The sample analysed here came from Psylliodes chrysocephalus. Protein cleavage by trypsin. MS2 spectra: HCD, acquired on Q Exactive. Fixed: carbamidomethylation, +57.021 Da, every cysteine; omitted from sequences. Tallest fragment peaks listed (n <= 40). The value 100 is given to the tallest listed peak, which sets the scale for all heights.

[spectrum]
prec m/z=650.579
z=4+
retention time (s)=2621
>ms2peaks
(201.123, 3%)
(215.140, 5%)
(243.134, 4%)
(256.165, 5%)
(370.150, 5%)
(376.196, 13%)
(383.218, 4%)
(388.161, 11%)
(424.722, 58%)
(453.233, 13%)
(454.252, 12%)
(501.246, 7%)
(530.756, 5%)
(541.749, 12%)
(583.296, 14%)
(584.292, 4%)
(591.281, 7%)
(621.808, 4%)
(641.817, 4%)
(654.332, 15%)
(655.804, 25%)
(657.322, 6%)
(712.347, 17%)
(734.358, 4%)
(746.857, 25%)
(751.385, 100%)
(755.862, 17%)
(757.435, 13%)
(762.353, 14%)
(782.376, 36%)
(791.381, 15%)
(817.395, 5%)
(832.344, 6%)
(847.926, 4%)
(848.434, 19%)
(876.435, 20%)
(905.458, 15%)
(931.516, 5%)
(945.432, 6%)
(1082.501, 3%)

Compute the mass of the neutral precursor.
Subtract 1.00728 from the m/z and multiply the result by 4: 2598.287 Da.

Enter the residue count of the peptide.
The peptide is 24 residues long.

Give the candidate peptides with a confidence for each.
YSHLTDDLHVEISALGPPAEAHAR
Certainty: very high, 99%

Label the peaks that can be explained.
383.22 (y3), 454.25 (y4), 583.30 (y5), 654.33 (y6), 751.39 (y7), 376.20 (y7++), 848.43 (y8), 424.72 (y8++), 905.46 (y9), 453.23 (y9++), 388.16 (b3), 501.25 (b4), 832.34 (b7), 945.43 (b8), 541.75 (b9++), 591.28 (b10++), 655.80 (b11++), 712.35 (b12++), 755.86 (b13++), 791.38 (b14++), 847.93 (b15++), 876.44 (b16++), 734.36 (y7-NH3), 370.15 (b3-H2O), 746.86 (b13-H2O++), 782.38 (b14-H2O++), 201.12 (internal IS), 215.14 (internal LT), 243.13 (internal EI)

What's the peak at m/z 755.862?
m/z 755.862, ion b13++, the first 13 residues (YSHLTDDLHVEIS), charge 2+.

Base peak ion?
The peak at m/z 751.385 is y7: the last 7 residues (PAEAHAR), charge 1+.

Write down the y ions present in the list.
y3, y4, y5, y6, y7, y8 and y9.

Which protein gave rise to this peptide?
K Homology domain-containing protein (PSYICH_LOCUS14399, A0A9P0D9W0), residues 163 to 186.